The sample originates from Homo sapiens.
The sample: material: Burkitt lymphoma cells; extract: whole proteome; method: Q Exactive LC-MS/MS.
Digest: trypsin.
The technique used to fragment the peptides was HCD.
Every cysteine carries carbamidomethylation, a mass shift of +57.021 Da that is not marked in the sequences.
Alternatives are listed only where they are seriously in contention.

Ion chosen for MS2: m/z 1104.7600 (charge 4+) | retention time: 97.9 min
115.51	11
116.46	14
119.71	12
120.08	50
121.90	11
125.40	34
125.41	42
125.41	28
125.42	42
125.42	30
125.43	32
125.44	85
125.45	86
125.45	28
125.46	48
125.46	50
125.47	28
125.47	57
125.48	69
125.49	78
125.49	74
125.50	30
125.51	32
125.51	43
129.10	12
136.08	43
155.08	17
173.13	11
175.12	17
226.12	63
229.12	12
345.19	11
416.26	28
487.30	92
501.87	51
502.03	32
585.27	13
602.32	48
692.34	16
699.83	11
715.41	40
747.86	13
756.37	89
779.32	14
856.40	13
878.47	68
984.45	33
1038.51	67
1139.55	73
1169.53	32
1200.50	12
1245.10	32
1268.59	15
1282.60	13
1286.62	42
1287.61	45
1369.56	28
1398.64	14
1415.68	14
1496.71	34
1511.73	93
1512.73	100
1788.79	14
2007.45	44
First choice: FGMDKIYEGQVEVTGDEYNVESIDGQPGAFTCYLDAGLAR via the M+1 peak, probability 0.90
Modified residues: only the fixed ones | Chemical formula: C193H288N48O67S2 | Calculated mass: 4414.0046 Da | Matched intensity: 45% | Species: Homo sapiens | Neutral mass: 4415.011 Da (M+1 peak)
Matched peaks: 120.08 -> immonium F, 136.08 -> immonium Y, 175.12 -> y1, 226.12 -> internal PGA, 416.26 -> y4, 487.30 -> y5, 585.27 -> b10++, 602.32 -> y6, 692.34 -> b6, 715.41 -> y7, 756.37 -> y14++, 878.47 -> y8, 984.45 -> b8, 1038.51 -> y9, 1139.55 -> y10, 1169.53 -> b10, 1268.59 -> b11, 1286.62 -> y11, 1287.61 -> y11 M+1, 1496.71 -> b13, 1511.73 -> y14, 1512.73 -> y14 M+1